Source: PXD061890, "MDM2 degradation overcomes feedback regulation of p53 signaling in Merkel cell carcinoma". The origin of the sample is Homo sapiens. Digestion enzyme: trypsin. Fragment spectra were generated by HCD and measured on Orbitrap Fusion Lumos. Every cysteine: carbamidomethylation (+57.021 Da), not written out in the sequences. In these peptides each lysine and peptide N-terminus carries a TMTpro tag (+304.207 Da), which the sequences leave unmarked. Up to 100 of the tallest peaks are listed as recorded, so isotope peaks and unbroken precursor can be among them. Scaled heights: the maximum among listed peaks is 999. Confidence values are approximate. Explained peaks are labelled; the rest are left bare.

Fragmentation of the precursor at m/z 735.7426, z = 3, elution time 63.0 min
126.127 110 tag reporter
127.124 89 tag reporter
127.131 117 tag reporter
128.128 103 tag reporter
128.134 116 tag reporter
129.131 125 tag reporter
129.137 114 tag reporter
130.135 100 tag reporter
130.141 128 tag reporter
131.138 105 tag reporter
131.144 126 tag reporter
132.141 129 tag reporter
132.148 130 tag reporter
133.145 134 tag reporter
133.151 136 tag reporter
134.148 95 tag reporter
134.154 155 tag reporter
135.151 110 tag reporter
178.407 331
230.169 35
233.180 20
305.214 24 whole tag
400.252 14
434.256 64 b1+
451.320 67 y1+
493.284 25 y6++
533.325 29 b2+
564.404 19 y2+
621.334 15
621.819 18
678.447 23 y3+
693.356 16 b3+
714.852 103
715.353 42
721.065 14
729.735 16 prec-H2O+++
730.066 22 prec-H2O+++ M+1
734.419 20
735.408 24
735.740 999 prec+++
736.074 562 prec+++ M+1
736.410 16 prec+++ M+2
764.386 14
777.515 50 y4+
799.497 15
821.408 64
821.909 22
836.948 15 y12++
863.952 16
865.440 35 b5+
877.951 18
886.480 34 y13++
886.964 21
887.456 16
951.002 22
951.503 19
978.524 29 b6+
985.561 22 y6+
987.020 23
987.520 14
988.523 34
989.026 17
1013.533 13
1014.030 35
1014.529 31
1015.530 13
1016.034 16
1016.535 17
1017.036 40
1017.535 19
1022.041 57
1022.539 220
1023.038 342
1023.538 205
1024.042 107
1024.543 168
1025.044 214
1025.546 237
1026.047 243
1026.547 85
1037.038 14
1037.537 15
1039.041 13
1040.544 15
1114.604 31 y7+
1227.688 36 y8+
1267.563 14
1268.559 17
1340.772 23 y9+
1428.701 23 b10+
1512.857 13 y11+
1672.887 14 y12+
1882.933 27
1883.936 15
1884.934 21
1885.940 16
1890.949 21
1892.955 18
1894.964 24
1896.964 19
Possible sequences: {"EVCTALLEADVNIK and a sodium ion in place of a proton (+21.982 Da), position not fixed by the fragments": "probable"}
Protein: Signal recognition particle subunit SRP54 (SRP54, P61011) | Residues: 34-47 | Organism: Homo sapiens | Precursor neutral mass: 2204.206 Da